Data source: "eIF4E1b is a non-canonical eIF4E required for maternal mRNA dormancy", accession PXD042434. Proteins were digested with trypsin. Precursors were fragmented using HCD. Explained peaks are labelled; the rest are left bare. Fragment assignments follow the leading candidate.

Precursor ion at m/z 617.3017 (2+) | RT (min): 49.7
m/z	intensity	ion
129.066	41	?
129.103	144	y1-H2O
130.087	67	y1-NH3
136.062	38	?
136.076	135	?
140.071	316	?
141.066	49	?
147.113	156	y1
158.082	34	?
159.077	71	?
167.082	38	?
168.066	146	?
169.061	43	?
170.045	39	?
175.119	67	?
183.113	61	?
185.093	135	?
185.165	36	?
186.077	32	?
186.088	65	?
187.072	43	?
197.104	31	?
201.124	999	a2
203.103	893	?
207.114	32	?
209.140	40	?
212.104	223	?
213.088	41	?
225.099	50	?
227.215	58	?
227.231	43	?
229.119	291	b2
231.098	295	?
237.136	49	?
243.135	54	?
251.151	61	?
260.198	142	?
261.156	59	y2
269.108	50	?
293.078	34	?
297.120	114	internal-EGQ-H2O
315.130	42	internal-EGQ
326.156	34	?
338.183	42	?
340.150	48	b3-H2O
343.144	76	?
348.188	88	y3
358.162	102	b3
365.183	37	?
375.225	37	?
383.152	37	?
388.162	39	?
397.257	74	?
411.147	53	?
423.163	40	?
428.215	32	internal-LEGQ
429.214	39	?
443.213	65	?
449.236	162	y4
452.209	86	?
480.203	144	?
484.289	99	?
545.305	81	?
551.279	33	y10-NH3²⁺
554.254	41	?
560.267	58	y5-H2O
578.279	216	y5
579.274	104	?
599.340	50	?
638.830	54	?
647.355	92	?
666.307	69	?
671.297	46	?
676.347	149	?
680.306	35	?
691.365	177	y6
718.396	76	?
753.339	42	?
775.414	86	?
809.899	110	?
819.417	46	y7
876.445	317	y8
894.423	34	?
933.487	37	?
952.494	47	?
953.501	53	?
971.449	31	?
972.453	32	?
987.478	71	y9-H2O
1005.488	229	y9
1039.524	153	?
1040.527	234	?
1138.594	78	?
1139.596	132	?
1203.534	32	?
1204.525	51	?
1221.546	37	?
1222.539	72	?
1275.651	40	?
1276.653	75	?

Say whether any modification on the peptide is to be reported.
No modification to report.

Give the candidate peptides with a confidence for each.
{"DLEGQIETSNK": "high, 99%"}

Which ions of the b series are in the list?
b2 and b3.